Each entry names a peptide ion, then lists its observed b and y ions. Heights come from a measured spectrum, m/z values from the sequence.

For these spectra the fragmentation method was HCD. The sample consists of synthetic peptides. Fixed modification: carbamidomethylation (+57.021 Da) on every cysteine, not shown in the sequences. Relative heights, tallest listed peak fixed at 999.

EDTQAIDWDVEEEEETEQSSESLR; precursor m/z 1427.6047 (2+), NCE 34
175.12|110 <y1>
245.08|282 <b2>
806.40|824 <y7>
935.44|999 <y8>
1431.59|194 <b12>

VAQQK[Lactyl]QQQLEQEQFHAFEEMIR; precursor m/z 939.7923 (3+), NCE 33
171.11|265 <b2>
175.12|346 <y1>
288.20|63 <y2>
299.17|311 <b3>
339.17|51 <y5^2>
419.24|182 <y3>
427.23|230 <b4>
516.75|160 <y8^2>
548.29|228 <y4>
590.28|70 <y9^2>
627.35|137 <b5>
677.33|240 <y5>
718.84|62 <y11^2>
755.40|73 <b6>
782.86|121 <y12^2>
824.40|527 <y6>
847.39|205 <y13^2>
895.43|874 <y7>
903.93|292 <y14^2>
967.96|84 <y15^2>
1011.52|58 <b8>
1031.99|132 <y16^2>
1032.49|999 <y8>
1096.02|110 <y17^2>
1179.56|523 <y9>
1196.07|166 <y18^2>
1307.62|362 <y10>
1436.66|224 <y11>
1564.72|190 <y12>
1693.76|192 <y13>
1806.85|90 <y14>

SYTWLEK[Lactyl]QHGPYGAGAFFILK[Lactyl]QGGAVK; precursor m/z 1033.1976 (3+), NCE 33
147.11|559 <y1>
246.18|155 <y2>
251.10|801 <b2>
317.22|124 <y3>
352.15|573 <b3>
374.24|186 <y4>
431.26|863 <y5>
559.32|631 <y6>
759.44|999 <y7>
872.52|966 <y8>
985.60|644 <y9>
995.53|149 <y19^2>
1132.67|652 <y10>
1279.74|329 <y11>
1407.80|324 <y13>
1562.73|169 <b12>
1853.00|186 <y18>

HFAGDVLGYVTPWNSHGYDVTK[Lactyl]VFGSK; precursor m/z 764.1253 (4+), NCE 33
147.11|258 <y1>
234.14|121 <y2>
285.13|213 <b2>
291.17|226 <y3>
370.69|87 <b7^2>
399.20|167 <b8^2>
438.23|408 <y4>
528.22|340 <b5>
537.30|148 <y5>
580.79|60 <b11^2>
627.29|729 <b6>
631.98|69 <y16^3>
705.36|88 <y12^2>
737.42|80 <y6>
740.37|196 <b7>
748.87|83 <y13^2>
797.39|999 <b8>
805.89|107 <y14^2>
838.47|112 <y7>
898.93|234 <y15^2>
937.54|136 <y8>
947.46|919 <y16^2>
960.46|470 <b9>
997.98|373 <y17^2>
1047.52|102 <y18^2>
1052.56|93 <y9>
1059.53|147 <b10>
1157.56|110 <y20^2>
1272.65|271 <y11>
1409.71|143 <y12>
1496.74|112 <y13>
1610.78|93 <y14>

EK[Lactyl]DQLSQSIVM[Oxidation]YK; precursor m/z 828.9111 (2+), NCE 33
147.11|296 <y1>
310.18|396 <y2>
330.17|397 <b2>
445.19|112 <b3>
457.21|743 <y3>
556.28|520 <y4>
573.25|124 <b4>
669.36|142 <y5>
686.34|83 <b5>
756.40|418 <y6>
884.45|200 <y7>
971.49|999 <y8>
1084.57|387 <y9>
1212.63|117 <y10>
1327.66|319 <y11>

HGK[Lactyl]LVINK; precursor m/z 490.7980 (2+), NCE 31
147.11|523 <y1>
195.09|267 <b2>
237.16|1 <y4^2>
254.65|55 <b4^2>
261.16|748 <y2>
304.18|115 <b5^2>
360.72|19 <b6^2>
374.24|237 <y3>
395.20|276 <b3>
417.75|4 <b7^2>
422.27|4 <y7^2>
473.31|186 <y4>
508.29|490 <b4>
586.39|67 <y5>
607.36|999 <b5>
720.44|495 <b6>
786.51|69 <y6>
834.48|149 <b7>
843.53|241 <y7>

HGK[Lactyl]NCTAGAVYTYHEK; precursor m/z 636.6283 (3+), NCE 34
147.11|90 <y1>
195.09|70 <b2>
255.13|217 <b4^2>
276.16|72 <y2>
339.17|26 <y5^2>
395.20|111 <b3>
413.21|473 <y3>
420.70|79 <y6^2>
470.23|28 <y7^2>
505.75|34 <y8^2>
509.25|610 <b4>
534.26|22 <y9^2>
576.28|259 <y4>
677.33|517 <y5>
840.39|999 <y6>
939.46|392 <y7>
1010.49|141 <y8>
1067.52|562 <y9>
1138.55|209 <y10>
1239.60|25 <y11>